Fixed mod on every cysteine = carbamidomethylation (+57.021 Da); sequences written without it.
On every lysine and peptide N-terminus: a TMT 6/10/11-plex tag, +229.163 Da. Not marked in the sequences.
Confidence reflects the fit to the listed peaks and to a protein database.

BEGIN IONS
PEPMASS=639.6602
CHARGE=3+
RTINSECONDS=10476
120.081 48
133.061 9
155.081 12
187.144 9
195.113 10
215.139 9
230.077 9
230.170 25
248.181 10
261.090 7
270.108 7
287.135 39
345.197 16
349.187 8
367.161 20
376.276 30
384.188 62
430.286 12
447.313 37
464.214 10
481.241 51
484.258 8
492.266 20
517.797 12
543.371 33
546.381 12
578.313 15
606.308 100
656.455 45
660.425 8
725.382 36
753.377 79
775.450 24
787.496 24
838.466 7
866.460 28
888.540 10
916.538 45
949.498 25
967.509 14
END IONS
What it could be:
1. DFNFLTLNNQPPPGN (99%)
PTMs: only the fixed ones; Formula: C84[13C]4H130N21[15N]O26; Bonds covered: 10 of 14; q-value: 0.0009; Protein match: Interferon-induced GTP-binding protein Mx2 (MX2, P20592); Location: 62-76; Observed mass: 1915.959 Da; Peptide ends: one end was not made by the enzyme; Residues the ladder does not order: L7-Q10, P13-G14
Identified fragments: b3+ at 606.308, b4+ at 753.377, y4+ at 384.188, y5+ at 481.241, imm(F) at 120.081, y3+ at 287.135, a4+ at 725.382, b5+ at 866.460, whole tag at 230.170, b6-H2O+ at 949.498, b2+ at 492.266, y4-NH3+ at 367.161, b1+ at 345.197, a3+ at 578.313, b6+ at 967.509, internal PG at 155.081, internal PP at 195.113, y5-NH3+ at 464.214, y1+ at 133.061, internal LT-CO at 187.144, internal LT at 215.139, internal PPPG at 349.187, y3-NH3+ at 270.108, a5+ at 838.466

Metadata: The sample is from Homo sapiens. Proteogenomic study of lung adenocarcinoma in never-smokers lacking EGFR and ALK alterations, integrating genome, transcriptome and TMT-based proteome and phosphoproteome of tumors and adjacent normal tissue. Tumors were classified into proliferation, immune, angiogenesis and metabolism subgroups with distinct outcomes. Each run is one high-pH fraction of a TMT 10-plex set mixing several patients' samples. The sample: material: lung tissue; clinical group: never-smoker lung adenocarcinoma without EGFR or ALK alteration; extract: tryptic peptides, high-pH reversed-phase fraction, global proteome; fraction: 8. Proteins were proteolysed with trypsin. Acquisition details: instrument Q Exactive, fragmentation HCD.